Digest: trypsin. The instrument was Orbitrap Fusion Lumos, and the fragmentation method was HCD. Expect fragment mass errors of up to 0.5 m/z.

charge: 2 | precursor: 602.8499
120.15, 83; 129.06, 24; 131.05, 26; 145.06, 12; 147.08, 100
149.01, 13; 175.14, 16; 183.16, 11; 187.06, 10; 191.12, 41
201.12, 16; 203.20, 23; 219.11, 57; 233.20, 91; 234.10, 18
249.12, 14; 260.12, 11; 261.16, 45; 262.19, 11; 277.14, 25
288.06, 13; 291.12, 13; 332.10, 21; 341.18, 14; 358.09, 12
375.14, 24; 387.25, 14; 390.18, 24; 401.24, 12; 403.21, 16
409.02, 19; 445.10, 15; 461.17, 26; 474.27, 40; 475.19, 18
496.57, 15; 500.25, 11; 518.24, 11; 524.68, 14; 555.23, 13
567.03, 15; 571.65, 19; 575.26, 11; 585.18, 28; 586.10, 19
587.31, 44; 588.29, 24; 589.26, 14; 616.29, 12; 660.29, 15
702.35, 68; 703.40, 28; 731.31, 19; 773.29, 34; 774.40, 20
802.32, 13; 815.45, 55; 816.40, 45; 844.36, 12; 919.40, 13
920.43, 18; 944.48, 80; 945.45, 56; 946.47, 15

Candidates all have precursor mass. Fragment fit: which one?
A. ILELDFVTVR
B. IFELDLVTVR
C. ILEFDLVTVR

B: IFELDLVTVR.

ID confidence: 99%
Peaks accounted for:
120.15 Imm-F
175.14 y1
233.20 a2
261.16 b2
375.14 y3
390.18 b3
474.27 y4
587.31 y5
702.35 y6
703.40 y6 iso1
731.31 b6
815.45 y7
944.48 y8
945.45 y8 iso1